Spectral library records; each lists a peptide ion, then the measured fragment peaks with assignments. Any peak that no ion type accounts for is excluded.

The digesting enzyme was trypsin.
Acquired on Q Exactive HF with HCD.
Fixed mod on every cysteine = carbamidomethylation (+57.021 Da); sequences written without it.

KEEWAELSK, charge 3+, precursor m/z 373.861
101.108 10 a1
102.055 48 imm E
129.102 86 y1-H2O
130.086 42 y1-NH3
147.113 62 y1
159.092 56 imm W
173.092 9 internal AE-CO
173.129 8 internal LS-CO
201.087 12 internal AE
201.124 7 internal LS
215.139 17 internal EL-CO
216.134 25 y2-H2O
217.118 5 y2-NH3
234.145 100 y2
240.134 15 b2-H2O
241.116 6 b2-NH3
243.134 5 internal EL
258.145 15 b2
347.229 39 y3
369.178 9 b3-H2O
387.190 12 b3
458.262 35 y4-H2O
476.271 33 y4
547.309 15 y5
573.265 12 b4
616.306 4 a5
644.304 8 b5
Estimated confidence: 0.99

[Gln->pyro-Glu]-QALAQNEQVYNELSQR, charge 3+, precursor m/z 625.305
101.071 21 imm Q
102.055 11 imm E
136.076 100 imm Y
175.119 20 y1
183.076 7 b2
200.103 15 internal AQ
216.098 11 internal SQ
226.082 8 internal NE-H2O
243.109 8 internal QN
244.092 20 internal NE
268.166 18 a3
278.112 9 internal YN
286.151 6 y2-NH3
296.160 52 b3
339.201 6 a4
354.141 8 internal QNE-H2O
357.176 7 internal EQV
367.198 21 b4
372.151 24 internal QNE
384.223 8 internal ALAQ
390.210 39 y3
407.156 5 internal YNE
495.263 6 b5
503.295 35 y4
592.268 5 b6-NH3
609.294 5 b6
632.339 18 y5
729.348 7 y6-NH3
738.340 15 b7
746.378 61 y6
892.416 13 y7-NH3
909.441 56 y7
965.472 6 b9
1008.509 18 y8
1136.557 8 y9
Estimated confidence: 0.99

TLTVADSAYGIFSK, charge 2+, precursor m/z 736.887
120.081 13 imm F
129.102 4 y1-H2O
130.086 4 y1-NH3
136.076 15 imm Y
143.118 9 internal VA-CO
147.113 6 y1
171.113 8 internal VA
173.129 38 internal TV-CO
187.144 100 a2
201.124 20 internal TV
215.139 49 b2
234.144 9 y2
272.160 12 internal TVA
286.138 5 internal VAD
298.176 39 b3-H2O
316.186 26 b3
381.213 19 y3
397.244 4 b4-H2O
551.316 15 y5
714.380 10 y6
785.408 9 y7
872.448 12 y8
987.476 21 y9
1058.514 45 y10
1157.567 15 y11
1258.625 20 y12
Estimated confidence: 0.99

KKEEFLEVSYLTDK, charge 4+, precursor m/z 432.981
102.056 26 imm E
120.081 68 imm F
129.102 32 b2^2
130.087 23 y1-NH3
136.076 100 imm Y
147.113 34 y1
187.107 4 internal VS
187.144 5 internal LT-CO
189.087 6 internal TD-CO
197.129 5 internal LT-H2O
215.139 24 internal LT
217.082 10 internal TD
243.134 11 internal LE
244.132 4 y2-H2O
262.140 28 y2
363.188 35 y3
404.213 10 y7-H2O^2
406.159 4 internal EEF
452.744 4 b7^2
458.259 4 y4-H2O
476.269 35 y4
639.332 5 y5
726.363 4 y6
775.426 4 b6
904.468 7 b7
Estimated confidence: 0.99

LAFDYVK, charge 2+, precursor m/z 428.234
120.081 25 imm F
129.102 7 y1-H2O
130.087 5 y1-NH3
136.076 100 imm Y
147.113 10 y1
157.133 31 a2
185.129 10 b2
191.118 3 internal AF-CO
219.112 2 internal AF
235.144 86 internal YV-CO
246.181 9 y2
251.103 1 internal DY-CO
263.102 6 internal FD
263.139 15 internal YV
279.096 3 internal DY
334.140 11 internal AFD
378.164 1 internal DYV
409.245 8 y3
426.165 10 internal FDY
524.270 5 y4
671.339 17 y5
742.377 15 y6
Estimated confidence: 0.99